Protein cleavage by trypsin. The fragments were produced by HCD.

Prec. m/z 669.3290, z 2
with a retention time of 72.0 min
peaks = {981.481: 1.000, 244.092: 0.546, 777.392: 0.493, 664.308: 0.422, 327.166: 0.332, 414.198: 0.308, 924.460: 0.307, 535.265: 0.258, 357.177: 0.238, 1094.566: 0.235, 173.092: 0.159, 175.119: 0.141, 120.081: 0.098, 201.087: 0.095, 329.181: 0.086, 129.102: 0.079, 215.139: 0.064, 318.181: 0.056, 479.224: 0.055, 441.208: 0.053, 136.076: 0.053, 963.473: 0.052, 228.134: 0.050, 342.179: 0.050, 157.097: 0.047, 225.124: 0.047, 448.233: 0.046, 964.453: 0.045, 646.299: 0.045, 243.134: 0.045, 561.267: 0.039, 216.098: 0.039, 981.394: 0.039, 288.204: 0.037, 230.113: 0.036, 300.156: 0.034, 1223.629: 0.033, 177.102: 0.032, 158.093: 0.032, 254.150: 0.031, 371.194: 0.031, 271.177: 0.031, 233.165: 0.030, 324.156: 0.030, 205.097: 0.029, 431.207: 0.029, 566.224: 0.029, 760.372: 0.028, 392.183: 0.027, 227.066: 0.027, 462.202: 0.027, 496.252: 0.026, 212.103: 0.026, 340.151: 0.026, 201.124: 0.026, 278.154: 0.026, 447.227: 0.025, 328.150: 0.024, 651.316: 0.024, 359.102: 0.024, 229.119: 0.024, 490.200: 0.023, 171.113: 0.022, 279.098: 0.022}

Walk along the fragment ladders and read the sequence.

Since the precursor at m/z 669.3290 has charge 2+, its neutral mass is 1336.643 Da.

Take water plus a proton (19.018) as the start and read the y series from the C-terminus:
y1 175.119: +156.101 = R
y2 288.204: +113.085 = L/I
y3 448.233: +160.029 = C(+57.02)
y4 535.265: +87.032 = S
y5 664.308: +129.043 = E
y6 777.392: +113.084 = L/I
y7 924.460: +147.068 = F
y8 981.481: +57.021 = G
y9 1094.566: +113.085 = L/I
From the last y ion up to MH+: 243.08 = tentatively D + Q, or E + N, or G + W, order unknown

b series | from N-terminus | start H+ (1.007):
b2 244.092: +243.085 = tentatively D + Q, or E + N, or G + W, order unknown
b3 357.177: +113.085 = L/I
b4 414.198: +57.021 = G
b5 561.267: +147.069 = F

Result: [gap 243.085]LGFLESC(cam)LR, incomplete where a mass is shown. L stands for leucine or isoleucine, which have the same mass.

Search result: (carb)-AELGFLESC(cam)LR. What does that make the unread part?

243.085: (carb)-AE, 243.086 by calculation
Its calculated mass is 1336.645 Da, and the precursor gives 1336.643.

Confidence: confident
Identified fragments: 120.081 F immonium | 158.093 y1-NH3 | 171.113 LG internal | 175.119 y1 | 177.102 GF-CO internal | 205.097 GF internal | 215.139 EL-CO internal | 216.098 a2 | 225.124 EL-H2O internal | 243.134 EL internal | 244.092 b2 | 271.177 y2-NH3 | 288.204 y2 | 300.156 ELG internal | 318.181 LGF internal | 329.181 a3 | 357.177 b3 | 414.198 b4 | 431.207 y3-NH3 | 447.227 ELGF internal | 448.233 y3 | 490.200 LESC(cam) internal | 535.265 y4 | 561.267 b5 | 646.299 y5-H2O | 664.308 y5 | 760.372 y6-NH3 | 777.392 y6 | 924.460 y7 | 963.473 y8-H2O | 964.453 y8-NH3 | 981.481 y8 | 1094.566 y9